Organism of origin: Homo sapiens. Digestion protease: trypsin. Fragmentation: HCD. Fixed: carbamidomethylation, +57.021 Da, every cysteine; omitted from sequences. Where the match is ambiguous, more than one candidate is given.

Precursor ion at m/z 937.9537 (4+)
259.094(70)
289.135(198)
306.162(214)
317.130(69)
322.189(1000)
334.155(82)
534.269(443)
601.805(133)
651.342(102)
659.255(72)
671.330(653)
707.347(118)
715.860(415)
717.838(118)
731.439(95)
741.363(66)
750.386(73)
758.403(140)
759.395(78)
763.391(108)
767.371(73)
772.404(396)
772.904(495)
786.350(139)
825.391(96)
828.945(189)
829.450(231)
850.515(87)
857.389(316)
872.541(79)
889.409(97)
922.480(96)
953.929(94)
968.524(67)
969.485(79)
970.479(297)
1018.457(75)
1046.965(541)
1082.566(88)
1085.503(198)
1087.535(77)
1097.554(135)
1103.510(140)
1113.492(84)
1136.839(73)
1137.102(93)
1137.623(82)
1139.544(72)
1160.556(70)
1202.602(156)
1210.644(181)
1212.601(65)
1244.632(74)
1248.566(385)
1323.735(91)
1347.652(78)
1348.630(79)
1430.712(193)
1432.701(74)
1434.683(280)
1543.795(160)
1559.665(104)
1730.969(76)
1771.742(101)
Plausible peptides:
1. WFKLRPSGDDVELIGEEEDVSVYDIADHPDFR (confidence 99%)
Modifications: none
Elemental formula: C168H246N42O56
Theoretical neutral mass: 3747.7693 Da
Intensity explained: 74%
Cleavages seen: 21 of 31
From protein: (E3-independent) E2 ubiquitin-conjugating enzyme (UBE2O, Q9C0C9)
Protein positions: 621-652
Protein's organism: Homo sapiens
Observed mass: 3747.786 Da
Peak identities:
322.189 → y2
534.269 → y4
671.330 → y5
786.350 → y6
857.389 → y7
970.479 → y8
1085.503 → y9
1248.566 → y10
1347.652 → y11
1434.683 → y12
717.838 → y12 2+
767.371 → y13 2+
889.409 → y15 2+
953.929 → y16 2+
1018.457 → y17 2+
1046.965 → y18 2+
1103.510 → y19 2+
334.155 → b2
731.439 → b5
1202.602 → b10
601.805 → b10 2+
651.342 → b11 2+
1430.712 → b12
715.860 → b12 2+
1543.795 → b13
772.404 → b13 2+
828.945 → b14 2+
707.347 → b12-NH3 2+
763.391 → b13-H2O 2+
306.162 → a2
259.094 → internal EE
772.904 → b13 2+ iso1
829.450 → b14 2+ iso1